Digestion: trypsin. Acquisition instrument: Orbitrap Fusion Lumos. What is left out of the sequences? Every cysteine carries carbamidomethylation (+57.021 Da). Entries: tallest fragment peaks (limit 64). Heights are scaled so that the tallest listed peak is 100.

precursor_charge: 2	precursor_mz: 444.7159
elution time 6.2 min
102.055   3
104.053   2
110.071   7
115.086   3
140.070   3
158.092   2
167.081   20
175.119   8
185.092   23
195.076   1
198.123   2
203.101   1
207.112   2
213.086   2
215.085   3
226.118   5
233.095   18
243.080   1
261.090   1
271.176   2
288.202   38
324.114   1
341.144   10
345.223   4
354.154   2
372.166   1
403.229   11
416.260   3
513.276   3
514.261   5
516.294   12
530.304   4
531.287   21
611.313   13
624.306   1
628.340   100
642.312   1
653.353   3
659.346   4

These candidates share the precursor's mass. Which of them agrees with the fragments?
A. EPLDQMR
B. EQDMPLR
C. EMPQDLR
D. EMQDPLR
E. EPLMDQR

C
The b and y ions that match come to 1 for A, 3 for B, 6 for C, 4 for D and 1 for E.

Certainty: confident, 99%
What each peak is:
628.34,y5
288.20,y2
531.29,y4
233.10,a2
611.31,y5-NH3
403.23,y3
341.14,internal PQD
175.12,y1
514.26,y4-NH3
226.12,internal PQ
102.06,a1
513.28,y4-H2O
271.18,y2-NH3
158.09,y1-NH3
198.12,internal PQ-CO
104.05,immonium M
261.09,b2
243.08,b2-H2O